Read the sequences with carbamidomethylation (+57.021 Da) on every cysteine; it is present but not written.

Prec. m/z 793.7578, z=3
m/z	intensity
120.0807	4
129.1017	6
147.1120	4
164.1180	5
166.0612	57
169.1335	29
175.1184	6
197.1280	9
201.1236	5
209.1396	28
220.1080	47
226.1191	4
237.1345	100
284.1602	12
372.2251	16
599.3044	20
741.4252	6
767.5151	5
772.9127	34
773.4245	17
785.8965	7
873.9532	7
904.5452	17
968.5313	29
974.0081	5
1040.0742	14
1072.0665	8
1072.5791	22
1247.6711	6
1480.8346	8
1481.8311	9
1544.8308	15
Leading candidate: VHPVSLSDPTVAAHPRPM(ox)VPQK
Confidence: 90%
Modified residues: oxidation on M18 | Calculated monoisotopic mass: 2378.2529 Da | Explained intensity: 66% | Bond coverage: 8 of 21 | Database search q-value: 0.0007 | Neutral mass: 2378.252 Da | Stretches of unproven order: V1-H2, P3-V4, S5-L6, S7-D8, P9-V11, A12-H14, P15-V19, P20-Q21
Explained peaks: y_1 at 147.11; y_3 at 372.23; y_8 at 968.53; y_11 at 1247.67; y_14 at 1544.83; y_14²⁺ at 772.91; y_16²⁺ at 873.95; y_18²⁺ at 974.01; y_20²⁺ at 1072.07; b_2 at 237.13; y_1-H2O at 129.10; y_14-CH4SO at 1480.83; y_20-CH4SO²⁺ at 1040.07; a_2 at 209.14; int PV-CO at 169.13; int PV at 197.13; int SL at 201.12; int PQ at 226.12; int PVS at 284.16; int PVSLSD at 599.30; y_14-CH4SO isotope at 1481.83

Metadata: Species: Arabidopsis thaliana. The sample: material: seedlings; genotype: expressing LTi6b-GFP; treatment: control bait LTi6b-GFP; time: 10 days old; extract: GFP-Trap immunoprecipitation, on-bead trypsin digest. The protease used was trypsin. Run on Q Exactive, fragmented with HCD.